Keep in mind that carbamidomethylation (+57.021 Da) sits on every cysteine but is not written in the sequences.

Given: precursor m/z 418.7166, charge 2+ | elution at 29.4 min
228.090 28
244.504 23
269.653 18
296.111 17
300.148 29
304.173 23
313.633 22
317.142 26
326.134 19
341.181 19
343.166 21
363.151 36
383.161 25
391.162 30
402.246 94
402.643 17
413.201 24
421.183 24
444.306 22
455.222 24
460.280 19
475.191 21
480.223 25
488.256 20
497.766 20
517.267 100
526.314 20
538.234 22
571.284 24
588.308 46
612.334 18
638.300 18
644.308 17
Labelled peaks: 517.267 (y4) | 402.246 (y3) | 588.308 (y5) | 571.284 (y5-NH3) | 644.308 (b6-H2O)
Likeliest peptide: TFADLNR
Est. probability: 90%
Chemical formula: C36H57N11O12; Theoretical neutral mass: 835.4188 Da; Error: -0.2 ppm; Precursor neutral mass: 835.419 Da; Order not fixed by the main ion series: T1-F2, L5-R7

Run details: In terms of species, the sample is from Arabidopsis thaliana. Recorded for this sample: extract: IgG bead affinity purification, in-gel tryptic digest. Digestion of the proteins employed trypsin. Acquisition instrument: maXis.